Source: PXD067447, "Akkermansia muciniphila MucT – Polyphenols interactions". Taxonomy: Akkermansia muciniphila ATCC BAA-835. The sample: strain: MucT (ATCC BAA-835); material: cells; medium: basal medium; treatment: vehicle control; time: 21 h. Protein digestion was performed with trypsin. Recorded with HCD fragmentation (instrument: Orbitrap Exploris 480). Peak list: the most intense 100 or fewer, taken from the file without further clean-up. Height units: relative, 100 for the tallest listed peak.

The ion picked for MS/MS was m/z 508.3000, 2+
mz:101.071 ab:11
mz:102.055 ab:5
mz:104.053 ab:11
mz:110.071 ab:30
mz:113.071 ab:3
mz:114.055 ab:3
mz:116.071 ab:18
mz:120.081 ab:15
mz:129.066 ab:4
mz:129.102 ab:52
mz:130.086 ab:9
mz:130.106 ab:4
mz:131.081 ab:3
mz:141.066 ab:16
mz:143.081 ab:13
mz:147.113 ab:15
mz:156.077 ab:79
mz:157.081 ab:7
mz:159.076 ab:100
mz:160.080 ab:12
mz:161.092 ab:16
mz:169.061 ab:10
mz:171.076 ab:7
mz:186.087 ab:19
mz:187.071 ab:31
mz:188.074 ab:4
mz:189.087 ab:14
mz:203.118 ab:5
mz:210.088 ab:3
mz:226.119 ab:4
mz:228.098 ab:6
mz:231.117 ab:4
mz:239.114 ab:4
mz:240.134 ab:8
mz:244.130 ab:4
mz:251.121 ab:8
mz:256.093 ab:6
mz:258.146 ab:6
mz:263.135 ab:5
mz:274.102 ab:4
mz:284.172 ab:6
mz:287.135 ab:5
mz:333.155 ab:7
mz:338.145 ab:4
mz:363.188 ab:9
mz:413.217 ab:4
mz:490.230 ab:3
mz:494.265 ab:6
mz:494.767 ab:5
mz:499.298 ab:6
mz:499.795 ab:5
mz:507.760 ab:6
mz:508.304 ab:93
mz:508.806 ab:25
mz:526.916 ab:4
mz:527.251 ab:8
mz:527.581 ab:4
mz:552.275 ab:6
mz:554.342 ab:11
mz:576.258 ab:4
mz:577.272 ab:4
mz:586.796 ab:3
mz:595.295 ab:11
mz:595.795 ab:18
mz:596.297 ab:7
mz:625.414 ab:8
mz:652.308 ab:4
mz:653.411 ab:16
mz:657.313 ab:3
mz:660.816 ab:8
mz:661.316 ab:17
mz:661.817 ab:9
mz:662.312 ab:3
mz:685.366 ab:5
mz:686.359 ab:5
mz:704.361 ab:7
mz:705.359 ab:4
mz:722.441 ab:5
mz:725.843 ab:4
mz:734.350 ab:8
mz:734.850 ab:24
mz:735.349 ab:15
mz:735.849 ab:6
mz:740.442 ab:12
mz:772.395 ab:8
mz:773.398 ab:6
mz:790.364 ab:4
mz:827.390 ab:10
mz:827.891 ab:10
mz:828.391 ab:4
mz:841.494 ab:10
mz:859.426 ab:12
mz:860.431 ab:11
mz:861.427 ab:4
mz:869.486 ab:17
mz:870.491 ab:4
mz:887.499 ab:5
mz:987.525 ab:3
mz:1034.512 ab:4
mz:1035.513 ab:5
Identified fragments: Imm-E 102.055, y1-H2O 129.102, y1-NH3 130.086, y1-H2O iso1 130.106, y1 147.113, y2-H2O 258.146, y3 363.188, p-H2O^2 499.298, p-H2O^2 iso1 499.795, b5 554.342, a6 625.414, b6 653.411, b7 740.442, a8 841.494, b8 869.486, b8 iso1 870.491
Plausible peptides: {"VRNLAVSEK": 0.90}
Modifications: none; Precursor mass error: +3.2 ppm; Explained intensity: 17%; Backbone bonds with an ion: 4 of 8; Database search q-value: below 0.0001; Residues the ladder does not order: V1-A5
Likely co-fragmented peptide: DASTGQFMSDKSSGSKEKH (4+, m/z 507.48): y1 156.077, b2 187.071, b3 274.102, y2 284.172, y3 413.217, y6 685.366, y7 772.395, y8 859.426, y9 987.525